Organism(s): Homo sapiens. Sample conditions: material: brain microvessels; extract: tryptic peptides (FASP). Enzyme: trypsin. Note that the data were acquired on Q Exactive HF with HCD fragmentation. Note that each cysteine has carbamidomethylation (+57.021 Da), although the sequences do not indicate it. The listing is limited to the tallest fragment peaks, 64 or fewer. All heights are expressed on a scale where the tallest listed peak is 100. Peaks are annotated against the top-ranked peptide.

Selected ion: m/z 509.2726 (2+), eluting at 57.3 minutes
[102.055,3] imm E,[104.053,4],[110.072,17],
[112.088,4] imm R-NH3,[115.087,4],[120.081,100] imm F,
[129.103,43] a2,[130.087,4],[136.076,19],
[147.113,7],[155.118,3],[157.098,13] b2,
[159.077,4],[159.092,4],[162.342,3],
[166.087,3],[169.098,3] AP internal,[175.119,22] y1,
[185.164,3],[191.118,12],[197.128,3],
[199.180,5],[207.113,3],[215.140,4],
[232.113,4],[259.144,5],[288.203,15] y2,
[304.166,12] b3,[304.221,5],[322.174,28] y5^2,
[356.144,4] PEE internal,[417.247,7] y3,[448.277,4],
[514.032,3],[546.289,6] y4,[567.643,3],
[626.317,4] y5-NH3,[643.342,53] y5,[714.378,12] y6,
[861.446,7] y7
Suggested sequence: GVFAPEELR (almost certain, 99%)
Modifications: none; Error: +1.5 ppm; Intensity explained: 72%; Bond coverage: 7 of 8; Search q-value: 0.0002; Organism: Homo sapiens; Neutral mass: 1016.531 Da; Specificity: one end was not made by the enzyme